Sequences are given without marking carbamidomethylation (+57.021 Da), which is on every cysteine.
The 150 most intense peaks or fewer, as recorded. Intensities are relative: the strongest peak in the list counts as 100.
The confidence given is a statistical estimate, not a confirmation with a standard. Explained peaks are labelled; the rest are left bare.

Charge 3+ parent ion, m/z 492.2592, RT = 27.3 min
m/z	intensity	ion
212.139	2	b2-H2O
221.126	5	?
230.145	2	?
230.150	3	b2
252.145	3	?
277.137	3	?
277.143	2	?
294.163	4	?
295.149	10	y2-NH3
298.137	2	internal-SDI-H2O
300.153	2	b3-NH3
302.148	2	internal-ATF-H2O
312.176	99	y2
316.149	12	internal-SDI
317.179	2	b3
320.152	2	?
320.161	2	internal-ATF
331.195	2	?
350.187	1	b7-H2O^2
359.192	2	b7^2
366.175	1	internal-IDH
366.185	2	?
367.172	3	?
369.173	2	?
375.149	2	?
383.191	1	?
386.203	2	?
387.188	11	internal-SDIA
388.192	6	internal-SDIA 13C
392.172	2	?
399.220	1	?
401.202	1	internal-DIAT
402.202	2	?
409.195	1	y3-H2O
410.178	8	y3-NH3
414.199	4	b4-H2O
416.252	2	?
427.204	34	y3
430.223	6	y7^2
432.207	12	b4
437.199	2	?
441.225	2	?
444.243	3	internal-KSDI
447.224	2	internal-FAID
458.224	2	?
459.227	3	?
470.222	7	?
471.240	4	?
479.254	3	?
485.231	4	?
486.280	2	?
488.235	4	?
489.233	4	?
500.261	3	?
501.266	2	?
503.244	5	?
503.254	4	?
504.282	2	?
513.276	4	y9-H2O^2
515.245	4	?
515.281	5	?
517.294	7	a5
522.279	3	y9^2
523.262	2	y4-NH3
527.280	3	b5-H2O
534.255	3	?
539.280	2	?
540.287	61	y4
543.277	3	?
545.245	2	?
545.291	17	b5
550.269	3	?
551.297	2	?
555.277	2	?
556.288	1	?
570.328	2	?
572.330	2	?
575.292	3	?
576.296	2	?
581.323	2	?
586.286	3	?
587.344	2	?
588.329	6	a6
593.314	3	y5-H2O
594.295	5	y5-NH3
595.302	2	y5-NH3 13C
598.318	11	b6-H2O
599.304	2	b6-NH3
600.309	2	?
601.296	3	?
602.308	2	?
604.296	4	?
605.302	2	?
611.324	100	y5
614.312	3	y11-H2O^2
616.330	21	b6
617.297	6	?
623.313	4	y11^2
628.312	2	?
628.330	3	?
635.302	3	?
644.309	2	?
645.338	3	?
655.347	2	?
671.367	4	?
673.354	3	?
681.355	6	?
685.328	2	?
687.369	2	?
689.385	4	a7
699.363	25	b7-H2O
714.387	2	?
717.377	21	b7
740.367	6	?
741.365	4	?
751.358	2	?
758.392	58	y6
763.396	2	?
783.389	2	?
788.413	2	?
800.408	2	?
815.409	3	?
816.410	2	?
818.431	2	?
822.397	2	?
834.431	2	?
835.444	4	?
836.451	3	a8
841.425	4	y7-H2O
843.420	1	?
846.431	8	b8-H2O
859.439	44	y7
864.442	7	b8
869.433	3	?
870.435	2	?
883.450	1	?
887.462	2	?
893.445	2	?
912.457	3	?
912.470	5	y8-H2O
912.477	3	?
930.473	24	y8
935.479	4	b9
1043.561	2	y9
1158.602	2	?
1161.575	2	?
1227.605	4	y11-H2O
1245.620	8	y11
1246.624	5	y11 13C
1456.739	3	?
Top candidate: TKSDIATFAIDHR
Certainty: 0.99
Monoisotopic mass: 1473.7576 Da | Precursor error: -1.2 ppm | Cleavages seen: 10 of 12 | Protein's organism: Caulobacter vibrioides | Measured neutral mass: 1473.756 Da | Order not fixed by the main ion series: T1-K2, H12-R13

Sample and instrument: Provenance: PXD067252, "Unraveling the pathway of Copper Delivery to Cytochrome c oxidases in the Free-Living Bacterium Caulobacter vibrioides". This one is from Caulobacter vibrioides NA1000. The study examines how Caulobacter vibrioides delivers copper to its aa3-type and cbb3-type cytochrome c oxidases, including the roles of the FixI ATPase, the PccA chaperone, CtaG and the outer membrane receptor TccA. Label-free proteomics compared whole-cell proteomes of wild type and Cu-trafficking or oxidase mutants, and of cells grown aerobically or microaerobically in PYE medium. Recorded for this sample: strain: NA1000; material: whole cells. Protease for the digest: trypsin. Instrument = timsTOF Pro.